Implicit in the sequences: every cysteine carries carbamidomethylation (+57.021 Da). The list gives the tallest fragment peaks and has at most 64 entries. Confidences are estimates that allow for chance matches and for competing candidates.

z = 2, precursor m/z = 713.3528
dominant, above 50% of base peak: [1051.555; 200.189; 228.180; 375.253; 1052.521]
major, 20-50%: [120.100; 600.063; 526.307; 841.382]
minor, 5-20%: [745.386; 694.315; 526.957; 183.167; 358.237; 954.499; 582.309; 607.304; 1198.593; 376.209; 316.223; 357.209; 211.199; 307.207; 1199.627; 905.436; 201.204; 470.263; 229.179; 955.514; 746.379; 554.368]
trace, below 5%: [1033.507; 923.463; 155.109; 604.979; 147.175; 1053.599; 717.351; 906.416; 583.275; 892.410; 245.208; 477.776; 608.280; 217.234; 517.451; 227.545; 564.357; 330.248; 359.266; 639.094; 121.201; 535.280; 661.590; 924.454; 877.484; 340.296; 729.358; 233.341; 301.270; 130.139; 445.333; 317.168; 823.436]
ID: NLFPLFSHYCK, probability 60%
Measured neutral mass: 1424.691 Da
Annotated peaks:
m/z 841.382: y(6)
m/z 1033.507: y(8)-H2O
m/z 1198.593: y(9)

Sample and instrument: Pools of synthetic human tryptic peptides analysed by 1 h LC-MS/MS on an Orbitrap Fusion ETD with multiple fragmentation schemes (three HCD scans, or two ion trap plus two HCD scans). Acquired with HCD fragmentation. Origin: chemical peptide synthesis.